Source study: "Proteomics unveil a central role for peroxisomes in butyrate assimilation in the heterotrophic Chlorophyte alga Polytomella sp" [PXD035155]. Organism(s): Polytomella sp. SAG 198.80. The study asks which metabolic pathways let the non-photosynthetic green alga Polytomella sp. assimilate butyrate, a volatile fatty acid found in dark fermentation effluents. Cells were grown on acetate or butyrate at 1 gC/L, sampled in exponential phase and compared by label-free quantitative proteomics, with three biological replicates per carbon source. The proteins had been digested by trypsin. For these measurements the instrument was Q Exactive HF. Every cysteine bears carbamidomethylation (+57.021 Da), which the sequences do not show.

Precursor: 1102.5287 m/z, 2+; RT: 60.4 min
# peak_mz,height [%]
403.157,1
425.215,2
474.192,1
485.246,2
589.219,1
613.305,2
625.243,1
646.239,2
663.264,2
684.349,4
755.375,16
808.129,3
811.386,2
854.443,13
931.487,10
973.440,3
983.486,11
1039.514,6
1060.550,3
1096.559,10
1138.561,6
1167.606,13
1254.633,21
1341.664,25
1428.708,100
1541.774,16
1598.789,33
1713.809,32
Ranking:
1. GFTDANGISSSALEVAAQYFR (prob. 99%)
PTMs: none
Monoisotopic mass: 2203.0546 Da
Precursor mass error: -5.3 ppm
Matched intensity: 80%
Cleavages seen: 13 of 20
From protein: Imidazole glycerol phosphate synthase hisHF (PPAR00522_LOCUS16268, A0A7S0V8H8)
Protein positions: 364-384
Observed mass: 2203.043 Da
Order not shown by the fragments: G1-N6, Y19-R21
Matched peaks:
y(13) 1428.708
y(15) 1598.789
y(12) 1341.664
y(11) 1254.633
y(6) 755.375
y(14) 1541.774
y(10) 1167.606
y(7) 854.443
y(8) 983.486
y(9) 1096.559
y(5) 684.349
y(3) 485.246
b(7) 663.264
y(4) 613.305
b(7)-NH3 646.239
b(5)-H2O 474.192
b(4)-H2O 403.157
b(6)-NH3 589.219